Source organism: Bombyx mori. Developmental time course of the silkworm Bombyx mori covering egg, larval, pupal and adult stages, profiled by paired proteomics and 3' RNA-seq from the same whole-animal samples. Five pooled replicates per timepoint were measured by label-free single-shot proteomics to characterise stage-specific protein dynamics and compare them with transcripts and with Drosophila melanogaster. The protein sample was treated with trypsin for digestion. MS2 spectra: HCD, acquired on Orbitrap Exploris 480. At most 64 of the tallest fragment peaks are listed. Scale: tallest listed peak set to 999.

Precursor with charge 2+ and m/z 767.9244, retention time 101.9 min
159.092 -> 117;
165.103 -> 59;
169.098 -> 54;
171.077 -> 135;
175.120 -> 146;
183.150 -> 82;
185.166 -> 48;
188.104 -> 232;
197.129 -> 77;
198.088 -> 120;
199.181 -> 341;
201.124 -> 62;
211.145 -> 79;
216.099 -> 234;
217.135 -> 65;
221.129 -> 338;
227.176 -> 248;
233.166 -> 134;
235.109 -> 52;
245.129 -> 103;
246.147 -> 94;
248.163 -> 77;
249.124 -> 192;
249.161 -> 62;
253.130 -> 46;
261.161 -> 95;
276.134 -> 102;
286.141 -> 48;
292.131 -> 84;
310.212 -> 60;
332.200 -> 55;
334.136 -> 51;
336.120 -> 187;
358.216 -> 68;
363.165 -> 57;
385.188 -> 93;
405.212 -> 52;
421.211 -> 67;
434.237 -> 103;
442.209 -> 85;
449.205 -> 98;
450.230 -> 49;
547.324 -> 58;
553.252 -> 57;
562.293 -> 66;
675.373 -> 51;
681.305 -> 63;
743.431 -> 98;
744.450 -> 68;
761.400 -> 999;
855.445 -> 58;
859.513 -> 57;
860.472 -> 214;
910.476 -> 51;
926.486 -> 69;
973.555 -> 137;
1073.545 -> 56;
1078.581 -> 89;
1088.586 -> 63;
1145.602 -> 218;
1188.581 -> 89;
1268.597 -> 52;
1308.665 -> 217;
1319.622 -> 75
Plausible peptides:
* LLYGDLVPSTGMIR | 0.90
Formula: C69H115N17O20S
Calculated monoisotopic mass: 1533.8225 Da
Explained intensity: 41%
Backbone bonds with an ion: 7 of 13
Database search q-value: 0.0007
Source protein: ATP-binding cassette sub-family F member 2 (732866, Q1HQD2)
Protein positions: 442-455
Organism: Bombyx mori
Fragment ions: 175.120 (y1), 199.181 (a2), 227.176 (b2), 286.141 (internal-GDL), 310.212 (internal-LVP), 336.120 (internal-YGD), 449.205 (internal-LYGD), 562.293 (b5), 675.373 (b6), 761.400 (y7), 860.472 (y8), 973.555 (y9), 1088.586 (y10), 1145.602 (y11), 1308.665 (y12)